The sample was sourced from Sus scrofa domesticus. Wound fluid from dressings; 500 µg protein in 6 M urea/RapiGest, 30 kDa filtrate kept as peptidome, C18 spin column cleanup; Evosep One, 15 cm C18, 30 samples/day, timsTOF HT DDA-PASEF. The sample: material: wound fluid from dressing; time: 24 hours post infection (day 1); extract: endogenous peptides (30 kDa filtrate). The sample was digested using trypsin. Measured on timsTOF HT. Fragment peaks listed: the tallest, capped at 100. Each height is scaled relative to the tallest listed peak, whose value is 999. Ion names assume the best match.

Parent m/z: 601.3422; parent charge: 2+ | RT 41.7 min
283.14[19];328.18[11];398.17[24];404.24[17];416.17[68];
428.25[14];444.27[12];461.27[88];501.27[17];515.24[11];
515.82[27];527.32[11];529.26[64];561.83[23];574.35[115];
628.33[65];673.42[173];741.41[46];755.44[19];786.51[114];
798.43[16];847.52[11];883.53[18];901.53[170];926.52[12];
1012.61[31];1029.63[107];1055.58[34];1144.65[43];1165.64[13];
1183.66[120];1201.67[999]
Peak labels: 283.14 [b3-H2O], 398.17 [b4-H2O], 404.24 [y3], 416.17 [b4], 428.25 [internal IGKE], 461.27 [y4], 529.26 [b5], 574.35 [y5], 628.33 [b6], 673.42 [y6], 741.41 [b7], 786.51 [y7], 798.43 [b8], 883.53 [y8-H2O], 901.53 [y8], 926.52 [b9], 1012.61 [y9-NH3], 1029.63 [y9], 1055.58 [b10], 1144.65 [y10], 1201.67 [prec]
Possible peptides:
  GDKDIVIGKEK - almost certain, 99%
PTMs: none | Molecular formula: C52H92N14O18 | Monoisotopic mass: 1200.6714 Da | Precursor mass error: -1.3 ppm | Share of listed intensity explained: 89% | Backbone bonds with an ion: 10 of 10 | Stretches of unproven order: none